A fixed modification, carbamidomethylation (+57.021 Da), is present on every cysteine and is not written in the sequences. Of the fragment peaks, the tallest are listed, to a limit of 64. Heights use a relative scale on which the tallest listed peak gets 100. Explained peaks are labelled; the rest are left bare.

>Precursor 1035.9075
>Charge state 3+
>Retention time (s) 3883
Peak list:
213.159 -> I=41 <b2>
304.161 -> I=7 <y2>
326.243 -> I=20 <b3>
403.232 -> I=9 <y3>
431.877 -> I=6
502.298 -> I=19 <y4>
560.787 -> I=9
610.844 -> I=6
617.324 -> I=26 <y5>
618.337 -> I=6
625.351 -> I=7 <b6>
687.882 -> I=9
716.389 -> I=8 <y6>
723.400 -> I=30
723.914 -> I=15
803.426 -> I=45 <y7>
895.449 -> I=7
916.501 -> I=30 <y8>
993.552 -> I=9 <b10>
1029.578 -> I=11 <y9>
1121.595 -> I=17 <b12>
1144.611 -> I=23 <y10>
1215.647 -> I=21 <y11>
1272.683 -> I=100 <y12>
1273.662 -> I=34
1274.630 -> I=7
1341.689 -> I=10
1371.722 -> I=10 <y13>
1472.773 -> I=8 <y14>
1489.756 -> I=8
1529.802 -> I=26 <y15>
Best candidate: VLLPDSPGTLGAVATALGTVGADILSVDVVER 99%
PTMs: none; Chemical formula: C137H233N35O46; Error: +1.2 ppm; Matched intensity: 75%; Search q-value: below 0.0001; Source protein: ACT domain-containing protein (RAM_08490, A0A9R0NT42); Observed mass: 3104.701 Da

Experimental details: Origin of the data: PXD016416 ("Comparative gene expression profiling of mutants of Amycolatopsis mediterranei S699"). The sample was obtained from Amycolatopsis mediterranei S699. The sample: material: cells. The peptides result from digestion with trypsin. Mass spectrometer used: Q Exactive.